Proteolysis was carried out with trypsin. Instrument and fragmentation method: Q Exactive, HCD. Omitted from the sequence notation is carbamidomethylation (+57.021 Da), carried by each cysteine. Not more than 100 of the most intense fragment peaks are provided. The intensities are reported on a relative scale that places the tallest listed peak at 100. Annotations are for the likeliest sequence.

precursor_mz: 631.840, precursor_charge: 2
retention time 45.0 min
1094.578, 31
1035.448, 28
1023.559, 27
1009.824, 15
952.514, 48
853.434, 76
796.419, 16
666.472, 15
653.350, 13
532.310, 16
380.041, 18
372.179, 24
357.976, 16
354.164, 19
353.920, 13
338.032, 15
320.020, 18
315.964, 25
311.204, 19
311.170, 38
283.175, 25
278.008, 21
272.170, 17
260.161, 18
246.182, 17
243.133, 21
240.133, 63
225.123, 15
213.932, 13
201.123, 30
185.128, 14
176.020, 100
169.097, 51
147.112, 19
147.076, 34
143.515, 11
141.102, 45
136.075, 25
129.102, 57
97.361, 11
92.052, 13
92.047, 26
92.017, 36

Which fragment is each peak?
y_1 +K = 147.112; y_2 +V = 246.182; y_5 +SQA = 532.310; y_7 +TY = 796.419; y_8 +G = 853.434; y_9 +V = 952.514; y_10 +A = 1023.559; y_11 +A = 1094.578; b_2 +AP = 169.097; b_3 +A = 240.133; b_4 +A = 311.170; y_1-H2O = 129.102; a_2 = 141.102; a_4 = 283.175; Imm-Y = 136.075

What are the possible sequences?
APAAVGTYSQAVK (prob. 99%)